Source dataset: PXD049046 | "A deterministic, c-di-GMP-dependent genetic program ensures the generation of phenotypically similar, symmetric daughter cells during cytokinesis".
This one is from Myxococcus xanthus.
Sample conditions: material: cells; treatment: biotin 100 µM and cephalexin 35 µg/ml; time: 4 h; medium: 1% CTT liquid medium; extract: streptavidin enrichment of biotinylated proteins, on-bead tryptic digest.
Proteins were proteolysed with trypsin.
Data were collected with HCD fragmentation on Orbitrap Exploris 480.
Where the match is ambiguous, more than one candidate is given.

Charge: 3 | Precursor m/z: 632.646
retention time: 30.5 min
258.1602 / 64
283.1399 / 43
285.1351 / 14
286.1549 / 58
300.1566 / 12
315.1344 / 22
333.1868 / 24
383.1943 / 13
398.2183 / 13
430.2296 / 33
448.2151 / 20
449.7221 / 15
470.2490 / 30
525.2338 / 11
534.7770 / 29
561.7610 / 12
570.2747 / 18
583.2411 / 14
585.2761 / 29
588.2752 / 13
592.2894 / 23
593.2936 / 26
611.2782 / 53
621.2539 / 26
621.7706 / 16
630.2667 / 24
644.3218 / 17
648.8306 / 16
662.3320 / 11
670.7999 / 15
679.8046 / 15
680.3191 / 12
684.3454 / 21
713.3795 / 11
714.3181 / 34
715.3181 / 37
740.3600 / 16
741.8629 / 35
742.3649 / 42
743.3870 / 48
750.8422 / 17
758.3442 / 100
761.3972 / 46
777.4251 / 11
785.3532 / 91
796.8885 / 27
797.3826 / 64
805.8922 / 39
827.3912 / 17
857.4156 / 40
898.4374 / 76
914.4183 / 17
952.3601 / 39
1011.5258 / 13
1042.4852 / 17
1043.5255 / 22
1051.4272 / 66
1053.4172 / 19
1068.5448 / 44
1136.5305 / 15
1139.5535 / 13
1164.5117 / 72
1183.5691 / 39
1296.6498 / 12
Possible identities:
- VWQDALDGLLAEDHSAR (99%)
Matched intensity: 44% | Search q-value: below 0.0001 | Source protein: Alpha/beta hydrolase (HNV28_06480, A0A7Y4IF29) | Protein's organism: Myxococcus xanthus
Peak annotations:
258.1602  a2
286.1549  b2
300.1566  int(DAL)
333.1868  y3
449.7221  y8^2
470.2490  y4
534.7770  y10^2
585.2761  y5
592.2894  y11^2
648.8306  y12^2
684.3454  y13^2
714.3181  y6
741.8629  y14^2
742.3649  y14^2 M+1
785.3532  y7
796.8885  y15-H2O^2
797.3826  y15-NH3^2
805.8922  y15^2
898.4374  y8
1011.5258  y9
1068.5448  y10
1183.5691  y11
1296.6498  y12